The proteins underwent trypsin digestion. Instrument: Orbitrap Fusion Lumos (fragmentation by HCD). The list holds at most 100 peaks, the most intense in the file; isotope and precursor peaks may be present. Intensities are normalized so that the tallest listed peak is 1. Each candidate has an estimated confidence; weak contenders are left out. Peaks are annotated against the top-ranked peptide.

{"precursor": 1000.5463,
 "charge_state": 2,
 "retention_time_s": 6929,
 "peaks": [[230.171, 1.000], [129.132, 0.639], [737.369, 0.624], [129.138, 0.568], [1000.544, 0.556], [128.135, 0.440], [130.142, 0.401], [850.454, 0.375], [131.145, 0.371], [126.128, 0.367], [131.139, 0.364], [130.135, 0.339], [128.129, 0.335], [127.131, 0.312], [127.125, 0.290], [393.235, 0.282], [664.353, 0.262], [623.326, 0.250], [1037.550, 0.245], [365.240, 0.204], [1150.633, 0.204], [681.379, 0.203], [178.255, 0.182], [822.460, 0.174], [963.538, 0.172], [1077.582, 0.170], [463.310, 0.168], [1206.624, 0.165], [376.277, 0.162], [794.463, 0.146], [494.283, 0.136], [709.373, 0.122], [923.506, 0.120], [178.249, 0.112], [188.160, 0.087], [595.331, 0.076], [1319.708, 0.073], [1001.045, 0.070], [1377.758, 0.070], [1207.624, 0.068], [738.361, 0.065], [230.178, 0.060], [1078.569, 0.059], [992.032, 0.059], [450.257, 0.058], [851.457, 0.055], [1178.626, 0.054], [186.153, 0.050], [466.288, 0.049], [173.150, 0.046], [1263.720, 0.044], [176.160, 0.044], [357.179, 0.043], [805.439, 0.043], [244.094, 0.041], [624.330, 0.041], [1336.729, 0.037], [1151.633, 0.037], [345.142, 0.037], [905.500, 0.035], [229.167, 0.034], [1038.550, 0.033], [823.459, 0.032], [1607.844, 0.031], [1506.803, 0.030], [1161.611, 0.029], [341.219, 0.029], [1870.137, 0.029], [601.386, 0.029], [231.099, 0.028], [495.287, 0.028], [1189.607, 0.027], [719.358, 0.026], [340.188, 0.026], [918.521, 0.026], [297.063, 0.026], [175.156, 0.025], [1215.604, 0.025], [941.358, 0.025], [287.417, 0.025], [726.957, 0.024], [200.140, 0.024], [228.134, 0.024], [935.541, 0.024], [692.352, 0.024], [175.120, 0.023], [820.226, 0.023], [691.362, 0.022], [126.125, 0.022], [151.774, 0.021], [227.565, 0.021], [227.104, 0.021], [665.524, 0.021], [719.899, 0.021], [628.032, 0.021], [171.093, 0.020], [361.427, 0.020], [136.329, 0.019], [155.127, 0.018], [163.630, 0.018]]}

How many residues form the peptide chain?
12 residues in total.

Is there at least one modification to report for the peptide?
The answer is yes: a TMT 6/10/11-plex tag on the N-terminus, dioxidation on W10 and a TMT 6/10/11-plex tag on K12.

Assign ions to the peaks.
{"376.28": "y1 +K[TMT6plex]", "463.31": "y2 +S", "681.38": "y3 +W[Dioxidation]", "794.46": "y4 +I", "923.51": "y5 +E", "1037.55": "y6 +N", "1150.63": "y7 +L", "1263.72": "y8 +I", "1377.76": "y9 +N", "1506.80": "y10 +E", "1607.84": "y11 +T", "393.24": "b1 +[TMT6plex]-Y", "494.28": "b2 +T", "623.33": "b3 +E", "737.37": "b4 +N", "850.45": "b5 +I", "963.54": "b6 +L", "1077.58": "b7 +N", "1206.62": "b8 +E", "1319.71": "b9 +I", "664.35": "y3-17", "905.50": "y5-18", "719.36": "b4-18", "1189.61": "b8-17", "365.24": "a1", "466.29": "a2", "595.33": "a3", "709.37": "a4", "822.46": "a5", "935.54": "a6", "1178.63": "a8", "992.03": "p-17(2+)", "1000.54": "p(2+)", "200.14": "internal-NI-28", "228.13": "internal-NI", "231.10": "internal-TE", "244.09": "internal-EN", "341.22": "internal-NIL", "345.14": "internal-TEN", "357.18": "internal-ENI", "230.17": "whole tag", "126.13": "reporter ion", "126.13": "reporter ion", "127.13": "reporter ion", "127.13": "reporter ion", "128.13": "reporter ion", "128.14": "reporter ion", "129.13": "reporter ion", "129.14": "reporter ion", "130.14": "reporter ion", "130.14": "reporter ion", "131.14": "reporter ion", "131.15": "reporter ion", "495.29": "b2 M+1", "624.33": "b3 M+1", "823.46": "a5 M+1", "851.46": "b5 M+1", "1001.05": "p(2+) M+1", "1038.55": "y6 M+1", "1151.63": "y7 M+1", "1207.62": "b8 M+1"}

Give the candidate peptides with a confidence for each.
[TMT6plex]-YTENILNEIW[Dioxidation]SK[TMT6plex] 90%

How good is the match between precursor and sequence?
The theoretical value, m/z 1000.5407, yields a relative error of +5.6 ppm.

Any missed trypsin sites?
Zero.